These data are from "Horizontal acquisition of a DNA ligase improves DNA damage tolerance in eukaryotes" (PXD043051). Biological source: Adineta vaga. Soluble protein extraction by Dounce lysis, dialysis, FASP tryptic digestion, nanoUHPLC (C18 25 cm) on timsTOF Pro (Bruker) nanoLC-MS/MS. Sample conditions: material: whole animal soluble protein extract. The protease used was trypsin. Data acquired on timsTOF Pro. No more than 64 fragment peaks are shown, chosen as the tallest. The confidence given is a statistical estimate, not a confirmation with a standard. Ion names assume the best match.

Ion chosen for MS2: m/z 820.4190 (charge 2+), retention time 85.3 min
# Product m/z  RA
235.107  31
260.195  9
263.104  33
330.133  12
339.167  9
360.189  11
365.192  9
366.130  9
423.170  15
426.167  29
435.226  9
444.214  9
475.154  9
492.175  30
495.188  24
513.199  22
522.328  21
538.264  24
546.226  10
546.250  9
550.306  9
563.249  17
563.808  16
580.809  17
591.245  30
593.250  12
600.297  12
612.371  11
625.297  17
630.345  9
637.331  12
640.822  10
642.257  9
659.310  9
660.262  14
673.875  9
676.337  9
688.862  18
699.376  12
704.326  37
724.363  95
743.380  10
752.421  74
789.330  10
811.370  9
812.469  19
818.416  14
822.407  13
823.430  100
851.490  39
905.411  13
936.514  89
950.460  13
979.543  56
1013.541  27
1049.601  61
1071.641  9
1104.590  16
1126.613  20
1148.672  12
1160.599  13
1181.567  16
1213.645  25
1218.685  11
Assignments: y4 = 538.26; y5 +V = 637.33; y6 +S = 724.36; y7 +V = 823.43; y8 +L = 936.51; y9 +I = 1049.60; y10 +V = 1148.67; b4 = 492.18; b5 +V = 591.25; b6 +I = 704.33; b4-17 = 475.15; a5 = 563.25; internal-DDV = 330.13
Candidate: FNDDVILVSVFSER
Conf.: very high
Mods: none; Precursor error: -1.2 ppm; Bond coverage: 7 of 13; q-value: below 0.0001; Neutral mass: 1638.823 Da